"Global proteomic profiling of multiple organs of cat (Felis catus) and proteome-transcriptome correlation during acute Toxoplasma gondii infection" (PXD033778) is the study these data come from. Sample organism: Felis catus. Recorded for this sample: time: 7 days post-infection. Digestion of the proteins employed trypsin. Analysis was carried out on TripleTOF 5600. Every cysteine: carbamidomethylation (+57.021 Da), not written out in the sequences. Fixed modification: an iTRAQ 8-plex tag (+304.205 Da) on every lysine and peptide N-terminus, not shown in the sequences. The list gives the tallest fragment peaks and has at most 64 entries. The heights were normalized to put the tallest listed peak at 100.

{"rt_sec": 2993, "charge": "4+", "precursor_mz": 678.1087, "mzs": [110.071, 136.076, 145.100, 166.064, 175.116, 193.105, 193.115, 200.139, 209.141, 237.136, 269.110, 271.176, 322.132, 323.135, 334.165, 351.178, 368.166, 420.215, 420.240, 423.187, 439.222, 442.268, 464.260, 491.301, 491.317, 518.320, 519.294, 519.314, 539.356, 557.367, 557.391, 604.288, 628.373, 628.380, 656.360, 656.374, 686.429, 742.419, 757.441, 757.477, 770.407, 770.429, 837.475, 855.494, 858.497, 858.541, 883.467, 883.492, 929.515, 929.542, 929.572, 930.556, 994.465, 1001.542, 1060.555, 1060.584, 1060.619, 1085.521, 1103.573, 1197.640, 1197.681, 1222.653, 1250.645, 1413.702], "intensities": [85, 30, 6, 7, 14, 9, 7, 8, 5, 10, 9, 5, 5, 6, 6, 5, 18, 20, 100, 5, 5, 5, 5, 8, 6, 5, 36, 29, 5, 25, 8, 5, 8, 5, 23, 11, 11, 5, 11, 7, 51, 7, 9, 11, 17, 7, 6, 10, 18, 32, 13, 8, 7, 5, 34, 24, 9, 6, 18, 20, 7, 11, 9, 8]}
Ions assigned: 175.12 -> y(1), 557.37 -> y(5), 686.43 -> y(6), 858.50 -> y(8), 929.54 -> y(9), 1060.58 -> y(10), 1197.64 -> y(11), 420.24 -> b(1), 519.31 -> b(2), 656.36 -> b(3), 770.41 -> b(4), 883.49 -> b(5), 1103.57 -> b(7), 1250.65 -> b(8), 1413.70 -> b(9), 271.18 -> y(2)-17, 491.32 -> a(2), 628.37 -> a(3), 855.49 -> a(5), 1222.65 -> a(8), 209.14 -> internal VH-28, 237.14 -> internal VH, 351.18 -> internal VHN, 464.26 -> internal VHNI, 110.07 -> imm. H, 136.08 -> imm. Y
Sequence: DVHNIYGFYVHMATAEGLVLR
Chance of being right: 0.99
Competing matches: nothing close
Modified residues: only the fixed ones; Elemental formula: C117[13C]7H189N32[15N]O33S; Calculated monoisotopic mass: 2708.4051 Da; Matched intensity: 61%; Bond coverage: 15 of 20; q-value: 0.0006; Measured neutral mass: 2708.406 Da; Stretches of unproven order: Y6-G7, T14-A15, G17-L20